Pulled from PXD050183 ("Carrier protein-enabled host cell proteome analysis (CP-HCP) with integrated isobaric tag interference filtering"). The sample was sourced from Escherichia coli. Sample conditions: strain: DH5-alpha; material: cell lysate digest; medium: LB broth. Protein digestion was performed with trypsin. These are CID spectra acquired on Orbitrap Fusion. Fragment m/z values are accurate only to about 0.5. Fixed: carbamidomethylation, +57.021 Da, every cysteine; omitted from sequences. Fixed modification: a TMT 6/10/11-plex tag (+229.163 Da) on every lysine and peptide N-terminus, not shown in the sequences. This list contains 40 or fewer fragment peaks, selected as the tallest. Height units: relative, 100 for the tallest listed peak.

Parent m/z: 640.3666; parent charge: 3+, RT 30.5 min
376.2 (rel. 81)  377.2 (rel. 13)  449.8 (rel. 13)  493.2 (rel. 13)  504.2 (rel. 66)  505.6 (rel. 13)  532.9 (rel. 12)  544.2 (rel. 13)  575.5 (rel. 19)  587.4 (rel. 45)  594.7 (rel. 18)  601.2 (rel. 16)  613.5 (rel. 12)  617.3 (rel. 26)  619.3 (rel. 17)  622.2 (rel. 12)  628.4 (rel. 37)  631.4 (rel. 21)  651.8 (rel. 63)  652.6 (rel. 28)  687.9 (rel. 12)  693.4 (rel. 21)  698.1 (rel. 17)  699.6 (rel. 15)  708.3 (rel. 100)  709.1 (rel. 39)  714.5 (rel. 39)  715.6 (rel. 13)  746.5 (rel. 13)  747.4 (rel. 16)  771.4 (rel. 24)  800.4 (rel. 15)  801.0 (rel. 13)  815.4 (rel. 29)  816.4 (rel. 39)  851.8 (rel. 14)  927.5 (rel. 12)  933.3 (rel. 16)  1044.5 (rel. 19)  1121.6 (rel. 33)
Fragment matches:
y(1) +K 376.2
y(2) +Q 504.2
y(3) +L 617.3
y(4) +E 746.5
b(3) +EEL 601.2
b(4) +L 714.5
b(5) +T 815.4
b(7) +TQ 1044.5
b(8)++ +E 587.4
b(9)++ +E 651.8
b(10)++ +L 708.3
y(6)-H2O++ 493.2
b(6)-H2O++ 449.8
y(1) isotope 377.2
b(4) isotope 715.6
ID: EELLTTQEELQK, probability 0.99
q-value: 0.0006
Protein match: Transcription termination factor Rho (rho, P0AG32)
Residues: 368-379
Neutral mass: 1918.078 Da
Residues whose order the peaks leave open: E1-L3, T6-Q7